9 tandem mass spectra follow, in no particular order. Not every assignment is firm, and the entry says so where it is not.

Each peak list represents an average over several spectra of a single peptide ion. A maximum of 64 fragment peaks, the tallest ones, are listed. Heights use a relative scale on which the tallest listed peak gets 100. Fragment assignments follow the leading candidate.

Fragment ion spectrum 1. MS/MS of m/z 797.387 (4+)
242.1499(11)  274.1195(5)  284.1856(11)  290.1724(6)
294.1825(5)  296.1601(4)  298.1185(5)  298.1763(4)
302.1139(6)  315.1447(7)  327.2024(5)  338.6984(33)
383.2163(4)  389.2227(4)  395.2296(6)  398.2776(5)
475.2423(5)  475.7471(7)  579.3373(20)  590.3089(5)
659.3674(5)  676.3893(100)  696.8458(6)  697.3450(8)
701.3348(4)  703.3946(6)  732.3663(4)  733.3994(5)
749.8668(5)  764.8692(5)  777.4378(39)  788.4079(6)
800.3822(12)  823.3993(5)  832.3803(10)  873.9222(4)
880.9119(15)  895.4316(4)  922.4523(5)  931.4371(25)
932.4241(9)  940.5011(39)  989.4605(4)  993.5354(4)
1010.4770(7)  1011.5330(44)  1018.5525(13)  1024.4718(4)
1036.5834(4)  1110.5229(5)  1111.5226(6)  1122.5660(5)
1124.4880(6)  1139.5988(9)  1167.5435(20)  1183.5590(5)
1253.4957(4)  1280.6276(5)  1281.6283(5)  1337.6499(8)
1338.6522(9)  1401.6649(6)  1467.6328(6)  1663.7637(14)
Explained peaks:
| m/z | ion |
|---|---|
| 383.2163 | y3 |
| 579.3373 | y5 |
| 290.1724 | y5++ |
| 676.3893 | y6 |
| 338.6984 | y6++ |
| 777.4378 | y7 |
| 389.2227 | y7++ |
| 940.5011 | y8 |
| 1011.5330 | y9 |
| 1139.5988 | y10 |
| 296.1601 | b3 |
| 395.2296 | b4 |
| 1036.5834 | b10 |
| 764.8692 | b14++ |
| 800.3822 | b15++ |
| 873.9222 | b16++ |
| 931.4371 | b17++ |
| 1024.4718 | b18++ |
| 659.3674 | y6-NH3 |
| 993.5354 | y9-H2O |
| 1122.5660 | y10-NH3 |
| 274.1195 | int(DW-CO) |
| 294.1825 | int(PPV) |
| 298.1763 | int(PVT) |
| 302.1139 | int(DW) |
| 315.1447 | int(WQ) |
Best hit: TPPVTLEAARDN[+0.9840]DFAFDWQAYTPPVAHR
Assignment confidence: very strong, 99%
Runners-up: none found
Calculated monoisotopic mass: 3185.5207 Da | Cleavages seen: 14 of 27 | Protein: Methionine synthase (metH, P13009)

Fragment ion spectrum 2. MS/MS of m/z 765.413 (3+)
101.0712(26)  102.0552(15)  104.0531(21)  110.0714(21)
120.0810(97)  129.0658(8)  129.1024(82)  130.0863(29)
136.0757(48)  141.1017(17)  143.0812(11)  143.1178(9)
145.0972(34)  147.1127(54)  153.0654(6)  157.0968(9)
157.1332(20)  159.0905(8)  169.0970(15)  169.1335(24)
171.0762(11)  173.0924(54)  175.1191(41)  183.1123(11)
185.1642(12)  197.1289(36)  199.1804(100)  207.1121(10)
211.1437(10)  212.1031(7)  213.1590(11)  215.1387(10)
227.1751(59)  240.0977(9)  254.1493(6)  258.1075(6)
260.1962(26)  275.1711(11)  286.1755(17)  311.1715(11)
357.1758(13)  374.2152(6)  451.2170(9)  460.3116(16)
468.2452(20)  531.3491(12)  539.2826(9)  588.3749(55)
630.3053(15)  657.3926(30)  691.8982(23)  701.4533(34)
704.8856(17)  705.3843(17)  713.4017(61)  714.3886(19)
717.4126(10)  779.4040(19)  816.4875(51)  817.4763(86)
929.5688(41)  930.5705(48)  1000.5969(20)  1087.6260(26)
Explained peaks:
| m/z | ion |
|---|---|
| 147.1127 | y1 |
| 260.1962 | y2 |
| 460.3116 | y4 |
| 531.3491 | y5 |
| 588.3749 | y6 |
| 701.4533 | y7 |
| 816.4875 | y8 |
| 929.5688 | y9 |
| 1000.5969 | y10 |
| 1087.6260 | y11 |
| 173.0924 | b2 |
| 286.1755 | b3 |
| 129.1024 | y1-H2O |
| 130.0863 | y1-NH3 |
| 145.0972 | a2 |
| 357.1758 | int(DLGA) |
| 120.0810 | imm F |
| 930.5705 | y9 M+1 |
Best hit: TAIGSFNGSLASTSAIDLGATVIK
Assignment confidence: very strong, 99%
Runners-up: none found
Calculated monoisotopic mass: 2293.2165 Da | Cleavages seen: 12 of 23 | Protein: Acetyl-CoA acetyltransferase (atoB, P76461)

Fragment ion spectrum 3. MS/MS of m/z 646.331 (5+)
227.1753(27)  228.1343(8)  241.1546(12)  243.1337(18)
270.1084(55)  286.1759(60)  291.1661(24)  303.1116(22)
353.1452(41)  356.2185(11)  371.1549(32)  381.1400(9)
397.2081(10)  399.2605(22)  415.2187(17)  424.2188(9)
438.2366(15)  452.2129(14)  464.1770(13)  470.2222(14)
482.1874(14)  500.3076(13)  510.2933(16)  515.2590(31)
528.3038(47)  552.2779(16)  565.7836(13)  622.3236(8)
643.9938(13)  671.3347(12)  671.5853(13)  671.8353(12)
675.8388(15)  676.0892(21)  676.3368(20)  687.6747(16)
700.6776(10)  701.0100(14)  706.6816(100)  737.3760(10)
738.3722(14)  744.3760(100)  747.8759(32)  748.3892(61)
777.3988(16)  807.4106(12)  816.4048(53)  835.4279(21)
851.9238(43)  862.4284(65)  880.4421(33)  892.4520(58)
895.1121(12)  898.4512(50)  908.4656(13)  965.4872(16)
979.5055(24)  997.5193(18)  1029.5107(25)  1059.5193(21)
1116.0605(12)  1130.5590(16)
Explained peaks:
| m/z | ion |
|---|---|
| 291.1661 | y3 |
| 438.2366 | y4 |
| 552.2779 | y5 |
| 835.4279 | y8 |
| 892.4520 | y9 |
| 1029.5107 | y10 |
| 515.2590 | y10++ |
| 1130.5590 | y11 |
| 565.7836 | y11++ |
| 622.3236 | y12++ |
| 415.2187 | y12+++ |
| 747.8759 | y15++ |
| 816.4048 | y16++ |
| 851.9238 | y17++ |
| 908.4656 | y18++ |
| 965.4872 | y19++ |
| 643.9938 | y19+++ |
| 687.6747 | y20+++ |
| 1059.5193 | y21++ |
| 706.6816 | y21+++ |
| 1116.0605 | y22++ |
| 744.3760 | y22+++ |
| 777.3988 | y23+++ |
| 286.1759 | b3 |
| 399.2605 | b4 |
| 528.3038 | b5 |
| 898.4512 | b9 |
| 997.5193 | b10 |
| 510.2933 | b5-H2O |
| 880.4421 | b9-H2O |
| 979.5055 | b10-H2O |
| 500.3076 | a5 |
| 227.1753 | int(LL) |
| 228.1343 | int(NL) |
| 243.1337 | int(LE) |
| 270.1084 | int(PGD) |
| 303.1116 | int(GMN) |
| 356.2185 | int(LLE) |
| 371.1549 | int(PGDT) |
| 397.2081 | int(LEPG) |
| 470.2222 | int(PGDTV) |
Best hit: TALLEPGDTVLGMNLAHGGHLTHGSPVNFSGK
Assignment confidence: very strong, 99%
Runners-up: none found
Calculated monoisotopic mass: 3226.6193 Da | Cleavages seen: 20 of 31 | Protein: Serine hydroxymethyltransferase (glyA, P0A825)

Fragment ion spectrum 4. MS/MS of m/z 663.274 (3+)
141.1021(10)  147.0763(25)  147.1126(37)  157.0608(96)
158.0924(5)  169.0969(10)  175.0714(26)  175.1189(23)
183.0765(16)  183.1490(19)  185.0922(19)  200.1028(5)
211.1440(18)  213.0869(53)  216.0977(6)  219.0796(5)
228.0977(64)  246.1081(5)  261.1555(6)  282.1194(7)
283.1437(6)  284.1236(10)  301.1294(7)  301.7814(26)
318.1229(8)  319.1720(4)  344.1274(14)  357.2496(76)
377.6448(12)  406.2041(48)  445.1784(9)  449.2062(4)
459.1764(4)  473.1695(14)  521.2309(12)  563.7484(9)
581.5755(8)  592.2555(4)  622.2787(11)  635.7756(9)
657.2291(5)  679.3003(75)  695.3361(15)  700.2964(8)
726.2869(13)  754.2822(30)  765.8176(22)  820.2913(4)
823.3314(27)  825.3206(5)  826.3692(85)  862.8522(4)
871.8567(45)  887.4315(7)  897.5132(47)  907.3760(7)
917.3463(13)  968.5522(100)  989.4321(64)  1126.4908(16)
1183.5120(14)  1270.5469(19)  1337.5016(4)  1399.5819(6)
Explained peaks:
| m/z | ion |
|---|---|
| 175.1189 | y1 |
| 319.1720 | y3 |
| 406.2041 | y4 |
| 521.2309 | y5 |
| 622.2787 | y6 |
| 679.3003 | y7 |
| 826.3692 | y8 |
| 989.4321 | y9 |
| 1126.4908 | y10 |
| 563.7484 | y10++ |
| 1183.5120 | y11 |
| 592.2555 | y11++ |
| 1270.5469 | y12 |
| 635.7756 | y12++ |
| 1399.5819 | y13 |
| 700.2964 | y13++ |
| 765.8176 | y14++ |
| 823.3314 | y15++ |
| 871.8567 | y16++ |
| 581.5755 | y16+++ |
| 175.0714 | b2 |
| 246.1081 | b3 |
| 158.0924 | y1-NH3 |
| 862.8522 | y16-H2O++ |
| 157.0608 | b2-H2O |
| 228.0977 | b3-H2O |
| 147.0763 | a2 |
| 141.1021 | int(AP-CO) |
| 169.0969 | int(AP) |
| 185.0922 | int(PD-CO) |
| 213.0869 | int(PD) |
| 282.1194 | int(SGH) |
| 284.1236 | int(APD) |
| 301.1294 | int(HY) |
| 344.1274 | int(PDM) |
| 445.1784 | int(SGHY) |
| 473.1695 | int(PDME) |
Best hit: SSAPDMESGHYFGTDSSGR
Assignment confidence: very strong, 99%
Runners-up: none found
Calculated monoisotopic mass: 1986.8014 Da | Cleavages seen: 16 of 18 | Protein: Oligopeptide transport system permease protein OppC (oppC, P0AFH6)

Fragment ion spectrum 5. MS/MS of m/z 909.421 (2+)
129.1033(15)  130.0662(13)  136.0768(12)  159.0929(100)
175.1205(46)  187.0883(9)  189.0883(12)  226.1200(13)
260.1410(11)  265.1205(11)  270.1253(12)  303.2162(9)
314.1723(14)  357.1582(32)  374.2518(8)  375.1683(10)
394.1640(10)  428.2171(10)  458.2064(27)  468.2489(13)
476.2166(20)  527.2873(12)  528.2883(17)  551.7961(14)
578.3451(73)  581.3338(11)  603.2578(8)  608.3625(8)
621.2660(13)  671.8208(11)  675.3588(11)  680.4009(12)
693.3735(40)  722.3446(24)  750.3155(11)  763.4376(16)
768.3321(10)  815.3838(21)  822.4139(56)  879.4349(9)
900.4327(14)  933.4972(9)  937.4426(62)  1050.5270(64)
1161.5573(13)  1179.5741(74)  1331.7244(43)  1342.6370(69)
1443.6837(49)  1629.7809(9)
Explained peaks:
| m/z | ion |
|---|---|
| 175.1205 | y1 |
| 303.2162 | y2 |
| 374.2518 | y3 |
| 578.3451 | y5 |
| 693.3735 | y6 |
| 822.4139 | y7 |
| 937.4426 | y8 |
| 1050.5270 | y9 |
| 1179.5741 | y10 |
| 1342.6370 | y11 |
| 671.8208 | y11++ |
| 1443.6837 | y12 |
| 722.3446 | y12++ |
| 815.3838 | y13++ |
| 189.0883 | b2 |
| 375.1683 | b3 |
| 476.2166 | b4 |
| 768.3321 | b6 |
| 1161.5573 | y10-H2O |
| 357.1582 | b3-H2O |
| 458.2064 | b4-H2O |
| 621.2660 | b5-H2O |
| 750.3155 | b6-H2O |
| 265.1205 | int(TY) |
| 394.1640 | int(TYE) |
| 136.0768 | imm Y |
| 159.0929 | imm W |
Best hit: STWTYELDEN[+0.9840]GFAKR
Assignment confidence: very strong, 99%
Runners-up: none found
Calculated monoisotopic mass: 1816.8268 Da | Cleavages seen: 12 of 14

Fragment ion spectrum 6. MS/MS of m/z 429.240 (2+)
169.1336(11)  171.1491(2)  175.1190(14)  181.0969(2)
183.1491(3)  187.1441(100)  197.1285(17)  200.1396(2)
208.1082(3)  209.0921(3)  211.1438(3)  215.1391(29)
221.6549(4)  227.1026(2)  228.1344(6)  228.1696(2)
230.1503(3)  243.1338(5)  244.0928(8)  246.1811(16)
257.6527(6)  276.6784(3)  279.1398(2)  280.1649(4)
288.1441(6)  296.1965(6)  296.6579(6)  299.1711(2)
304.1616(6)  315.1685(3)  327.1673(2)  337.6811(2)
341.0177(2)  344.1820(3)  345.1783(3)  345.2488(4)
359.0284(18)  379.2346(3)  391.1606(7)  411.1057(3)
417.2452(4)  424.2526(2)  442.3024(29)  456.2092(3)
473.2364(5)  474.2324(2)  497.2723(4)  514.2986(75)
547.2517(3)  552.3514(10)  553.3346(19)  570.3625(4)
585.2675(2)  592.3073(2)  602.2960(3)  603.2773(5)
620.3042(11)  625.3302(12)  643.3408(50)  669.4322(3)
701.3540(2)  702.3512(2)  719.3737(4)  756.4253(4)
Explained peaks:
| m/z | ion |
|---|---|
| 175.1190 | y1 |
| 304.1616 | y2 |
| 417.2452 | y3 |
| 514.2986 | y4 |
| 257.6527 | y4++ |
| 643.3408 | y5 |
| 756.4253 | y6 |
| 215.1391 | b2 |
| 344.1820 | b3 |
| 497.2723 | y4-NH3 |
| 625.3302 | y5-H2O |
| 197.1285 | b2-H2O |
| 187.1441 | a2 |
| 183.1491 | int(PL-CO) |
| 209.0921 | int(EP-H2O) |
| 211.1438 | int(PL) |
| 227.1026 | int(EP) |
| 243.1338 | int(LE) |
Best hit: TLEPLER
Assignment confidence: very strong, 99%
Runners-up: none found
Calculated monoisotopic mass: 856.4654 Da | Cleavages seen: 6 of 6 | Protein: DNA-directed RNA polymerase subunit alpha (rpoA, P0A7Z4)

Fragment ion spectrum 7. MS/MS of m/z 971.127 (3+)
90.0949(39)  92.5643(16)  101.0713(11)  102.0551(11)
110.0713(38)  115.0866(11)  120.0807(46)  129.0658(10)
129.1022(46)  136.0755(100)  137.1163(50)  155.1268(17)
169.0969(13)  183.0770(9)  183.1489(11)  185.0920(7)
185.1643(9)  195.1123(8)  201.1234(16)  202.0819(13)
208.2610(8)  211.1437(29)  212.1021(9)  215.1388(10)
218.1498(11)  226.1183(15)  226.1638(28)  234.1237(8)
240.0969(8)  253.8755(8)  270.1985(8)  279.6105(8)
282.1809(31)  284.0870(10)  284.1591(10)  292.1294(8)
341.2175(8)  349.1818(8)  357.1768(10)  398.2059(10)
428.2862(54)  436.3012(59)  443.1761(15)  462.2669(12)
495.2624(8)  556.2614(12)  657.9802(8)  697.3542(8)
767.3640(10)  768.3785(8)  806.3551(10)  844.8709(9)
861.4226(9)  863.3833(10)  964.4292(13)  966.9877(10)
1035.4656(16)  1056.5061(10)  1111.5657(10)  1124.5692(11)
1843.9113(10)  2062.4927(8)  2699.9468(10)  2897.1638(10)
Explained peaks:
| m/z | ion |
|---|---|
| 349.1818 | y3 |
| 462.2669 | y4 |
| 806.3551 | y7 |
| 863.3833 | y8 |
| 964.4292 | y9 |
| 1035.4656 | y10 |
| 201.1234 | b2 |
| 1056.5061 | b11 |
| 102.0551 | imm E |
| 136.0755 | imm Y |
Best hit: TVGDVRN[+0.9840]GANAIYSGASEIATGNN[+0.9840]DLSSR
Assignment confidence: weak, 40%
Runners-up: TVGDVRN[+0.9840]GANAIYSGASEIATGN[+0.9840]NDLSSR (very weak, 35%); TVGDVRNGAN[+0.9840]AIYSGASEIATGNN[+0.9840]DLSSR (very weak, 5%); TVGDVRNGAN[+0.9840]AIYSGASEIATGN[+0.9840]NDLSSR (very weak, 5%)
The site of the modification is ambiguous.
Protein: Methyl-accepting chemotaxis protein I (tsr, P02942)

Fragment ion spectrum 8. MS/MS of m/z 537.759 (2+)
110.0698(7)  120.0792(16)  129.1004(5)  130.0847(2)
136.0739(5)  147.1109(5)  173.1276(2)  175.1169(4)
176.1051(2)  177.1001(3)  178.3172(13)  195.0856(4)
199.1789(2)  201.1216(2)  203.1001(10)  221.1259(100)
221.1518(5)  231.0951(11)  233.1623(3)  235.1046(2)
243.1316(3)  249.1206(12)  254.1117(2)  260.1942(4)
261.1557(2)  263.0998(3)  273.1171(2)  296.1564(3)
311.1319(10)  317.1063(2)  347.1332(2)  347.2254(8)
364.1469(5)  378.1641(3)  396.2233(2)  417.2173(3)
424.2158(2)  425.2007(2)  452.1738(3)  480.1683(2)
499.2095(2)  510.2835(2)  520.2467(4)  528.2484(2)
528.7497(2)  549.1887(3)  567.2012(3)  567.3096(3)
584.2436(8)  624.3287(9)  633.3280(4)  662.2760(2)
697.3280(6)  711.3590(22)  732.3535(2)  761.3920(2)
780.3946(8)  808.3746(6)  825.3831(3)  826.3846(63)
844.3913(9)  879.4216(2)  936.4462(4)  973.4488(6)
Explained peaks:
| m/z | ion |
|---|---|
| 147.1109 | y1 |
| 260.1942 | y2 |
| 347.2254 | y3 |
| 510.2835 | y4 |
| 567.3096 | y5 |
| 624.3287 | y6 |
| 711.3590 | y7 |
| 826.3846 | y8 |
| 973.4488 | y9 |
| 249.1206 | b2 |
| 364.1469 | b3 |
| 129.1004 | y1-H2O |
| 130.0847 | y1-NH3 |
| 808.3746 | y8-H2O |
| 221.1259 | a2 |
| 528.7497 | prec-H2O++ |
| 173.1276 | int(SI-CO) |
| 201.1216 | int(SI) |
| 235.1046 | int(FD-CO) |
| 263.0998 | int(FD) |
| 317.1063 | int(DSGG) |
| 120.0792 | imm F |
| 136.0739 | imm Y |
Best hit: TFDSGGYSIK
Assignment confidence: very strong, 99%
Runners-up: none found
Calculated monoisotopic mass: 1073.5029 Da | Cleavages seen: 9 of 9 | Protein: Peptidase B (pepB, P37095)

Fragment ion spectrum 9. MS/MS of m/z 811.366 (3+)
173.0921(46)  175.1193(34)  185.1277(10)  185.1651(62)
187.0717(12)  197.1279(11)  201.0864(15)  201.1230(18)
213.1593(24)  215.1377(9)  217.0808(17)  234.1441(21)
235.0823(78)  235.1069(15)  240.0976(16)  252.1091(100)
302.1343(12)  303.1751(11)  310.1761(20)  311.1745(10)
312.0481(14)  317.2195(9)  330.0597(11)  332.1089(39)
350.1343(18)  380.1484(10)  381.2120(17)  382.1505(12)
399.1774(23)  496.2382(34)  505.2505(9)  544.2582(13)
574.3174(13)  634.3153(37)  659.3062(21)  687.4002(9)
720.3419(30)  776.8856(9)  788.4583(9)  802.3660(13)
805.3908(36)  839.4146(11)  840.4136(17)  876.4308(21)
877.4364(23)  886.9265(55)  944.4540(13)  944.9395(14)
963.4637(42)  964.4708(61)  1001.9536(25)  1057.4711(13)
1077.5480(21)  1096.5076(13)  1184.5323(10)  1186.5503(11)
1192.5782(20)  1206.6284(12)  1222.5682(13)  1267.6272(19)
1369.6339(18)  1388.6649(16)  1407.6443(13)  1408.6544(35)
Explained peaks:
| m/z | ion |
|---|---|
| 317.2195 | y3 |
| 1267.6272 | y12 |
| 634.3153 | y12++ |
| 720.3419 | y14++ |
| 776.8856 | y15++ |
| 805.3908 | y16++ |
| 886.9265 | y17++ |
| 1001.9536 | y19++ |
| 173.0921 | b2 |
| 302.1343 | b3 |
| 1057.4711 | y20-NH3++ |
Best hit: TAEQN[+0.9840]N[+0.9840]YGIGN[+0.9840]GDRAETYTGGLK
Assignment confidence: strong, 90%
Runners-up: none found
Calculated monoisotopic mass: 2431.0775 Da | Cleavages seen: 9 of 22

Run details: The sample is from Escherichia coli. MS/MS fragmentation: HCD.